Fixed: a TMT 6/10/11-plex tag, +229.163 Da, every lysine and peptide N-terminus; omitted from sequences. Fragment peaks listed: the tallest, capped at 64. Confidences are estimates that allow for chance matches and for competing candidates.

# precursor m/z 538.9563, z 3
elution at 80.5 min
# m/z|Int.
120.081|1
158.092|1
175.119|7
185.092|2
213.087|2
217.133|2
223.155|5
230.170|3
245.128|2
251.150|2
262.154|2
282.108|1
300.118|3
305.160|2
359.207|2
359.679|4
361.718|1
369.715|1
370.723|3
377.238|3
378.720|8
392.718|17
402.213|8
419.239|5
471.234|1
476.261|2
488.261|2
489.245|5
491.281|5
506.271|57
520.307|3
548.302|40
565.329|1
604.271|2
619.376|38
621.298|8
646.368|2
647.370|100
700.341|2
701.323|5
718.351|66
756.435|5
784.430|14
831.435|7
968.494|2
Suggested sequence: FNGVHIPDSPFR, 0.99
Calculated mass: 1613.8517 Da | Error: -2.9 ppm | Share of listed intensity explained: 94% | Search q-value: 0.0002 | Residues the ladder does not order: P10-F11
Fragment matches: {"647.370": "b4", "718.351": "y6", "506.271": "y4", "548.302": "b3", "619.376": "a4", "392.718": "b5²⁺", "784.430": "b5", "402.213": "y3-NH3", "621.298": "y5", "175.119": "y1", "831.435": "y7", "701.323": "y6-NH3", "756.435": "a5", "223.155": "internal HI-CO", "491.281": "b2", "489.245": "y4-NH3", "419.239": "y3", "359.679": "y6²⁺", "520.307": "a3", "377.238": "b1", "300.118": "internal PDS", "230.170": "tag ion", "213.087": "internal PD", "185.092": "internal SP", "245.128": "y4-NH3²⁺", "968.494": "y8", "251.150": "internal HI", "305.160": "y2-NH3", "700.341": "y6-H2O", "488.261": "y4-H2O", "604.271": "y5-NH3", "120.081": "immonium F", "158.092": "y1-NH3", "282.108": "internal PDS-H2O"}

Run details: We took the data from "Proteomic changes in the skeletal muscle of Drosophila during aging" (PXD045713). The sample originates from Drosophila melanogaster. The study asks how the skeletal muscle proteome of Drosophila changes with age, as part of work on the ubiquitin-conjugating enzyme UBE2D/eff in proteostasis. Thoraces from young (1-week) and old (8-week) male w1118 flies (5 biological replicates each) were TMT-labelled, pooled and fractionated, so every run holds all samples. Experimental condition: run type: fraction series; strain: w1118; material: thorax (skeletal muscle), male; mixed conditions: age 1 week and 8 weeks; fraction: 2. The enzyme used for digestion was trypsin. Fragment spectra were generated by HCD and measured on Orbitrap Fusion.